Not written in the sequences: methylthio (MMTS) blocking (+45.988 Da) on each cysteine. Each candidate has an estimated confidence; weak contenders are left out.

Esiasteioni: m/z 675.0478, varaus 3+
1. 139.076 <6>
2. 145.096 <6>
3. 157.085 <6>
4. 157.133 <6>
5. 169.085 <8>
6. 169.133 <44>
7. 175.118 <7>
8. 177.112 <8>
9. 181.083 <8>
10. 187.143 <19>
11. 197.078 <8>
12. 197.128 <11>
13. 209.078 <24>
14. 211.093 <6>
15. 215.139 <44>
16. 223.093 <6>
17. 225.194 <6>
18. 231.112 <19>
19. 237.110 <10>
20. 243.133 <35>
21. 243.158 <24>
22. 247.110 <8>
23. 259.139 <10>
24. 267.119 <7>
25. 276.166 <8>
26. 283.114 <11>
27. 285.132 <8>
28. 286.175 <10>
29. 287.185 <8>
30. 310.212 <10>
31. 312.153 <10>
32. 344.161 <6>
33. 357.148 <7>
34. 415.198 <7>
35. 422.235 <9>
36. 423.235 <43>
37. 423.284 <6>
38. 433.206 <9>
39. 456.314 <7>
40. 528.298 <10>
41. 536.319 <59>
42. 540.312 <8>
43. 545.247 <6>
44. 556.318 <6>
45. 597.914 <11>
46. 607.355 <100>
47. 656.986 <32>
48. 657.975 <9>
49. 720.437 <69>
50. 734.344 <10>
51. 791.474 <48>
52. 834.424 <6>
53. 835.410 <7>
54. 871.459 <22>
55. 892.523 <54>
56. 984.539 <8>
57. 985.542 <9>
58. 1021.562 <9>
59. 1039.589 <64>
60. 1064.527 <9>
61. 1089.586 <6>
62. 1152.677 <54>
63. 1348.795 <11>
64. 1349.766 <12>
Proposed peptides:
1. LESVVM(+15.99)PVIFTALALFTR	confident
Formula: C95H155N21O25S; Mass error: -0.4 ppm; From protein: Dolichyl-phosphate-mannose--protein mannosyltransferase 2 (PMT2, P31382); Residues: 62-79; Measured neutral mass: 2022.122 Da
Interpreted peaks:
m/z 169.133: internal-PV-CO
m/z 175.118: y1
m/z 197.128: internal-PV
m/z 215.139: a2
m/z 243.133: b2
m/z 247.110: internal-VM(+15.99)
m/z 259.139: y2-NH3
m/z 276.166: y2
m/z 286.175: internal-SVV
m/z 310.212: internal-PVI
m/z 312.153: b3-H2O
m/z 344.161: internal-VM(+15.99)P
m/z 423.235: y3
m/z 528.298: b5
m/z 536.319: y4
m/z 607.355: y5
m/z 720.437: y6
m/z 791.474: y7
m/z 871.459: b8
m/z 892.523: y8
m/z 984.539: b9
m/z 985.542: b9 isotope
m/z 1039.589: y9
m/z 1152.677: y10
m/z 1348.795: y12

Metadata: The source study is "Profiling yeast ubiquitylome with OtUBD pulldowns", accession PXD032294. The origin of the sample is Saccharomyces cerevisiae. Experimental condition: material: whole cell lysate, affinity pulldown eluate; medium: YPD; time: mid-exponential phase. Proteins were subjected to digestion with trypsin. The spectra were recorded on Q Exactive.